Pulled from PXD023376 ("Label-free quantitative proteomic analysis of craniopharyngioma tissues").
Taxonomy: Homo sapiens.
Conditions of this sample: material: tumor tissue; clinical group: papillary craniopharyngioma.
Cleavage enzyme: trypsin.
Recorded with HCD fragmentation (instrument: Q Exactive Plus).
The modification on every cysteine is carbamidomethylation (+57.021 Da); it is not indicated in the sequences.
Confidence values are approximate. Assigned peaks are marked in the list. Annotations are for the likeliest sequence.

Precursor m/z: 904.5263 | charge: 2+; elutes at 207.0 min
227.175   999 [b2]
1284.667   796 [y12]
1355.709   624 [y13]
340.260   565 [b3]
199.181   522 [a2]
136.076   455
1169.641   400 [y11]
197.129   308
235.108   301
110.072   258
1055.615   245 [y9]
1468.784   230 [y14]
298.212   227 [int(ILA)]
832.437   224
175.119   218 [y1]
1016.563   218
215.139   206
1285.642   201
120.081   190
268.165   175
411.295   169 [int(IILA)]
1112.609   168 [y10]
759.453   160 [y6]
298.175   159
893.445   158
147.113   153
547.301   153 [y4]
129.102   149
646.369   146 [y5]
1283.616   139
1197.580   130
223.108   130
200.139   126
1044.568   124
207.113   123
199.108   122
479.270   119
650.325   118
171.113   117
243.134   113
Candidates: {"LIILAN[Deamidated]GGPQALVQIMR": 0.99}
Modified residues: deamidation on N6
Elemental formula: C81H142N22O22S
Monoisotopic mass: 1807.0390 Da
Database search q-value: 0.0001
Protein: Junction plakoglobin (JUP, P14923)
Residues: 304-320
Precursor neutral mass: 1807.038 Da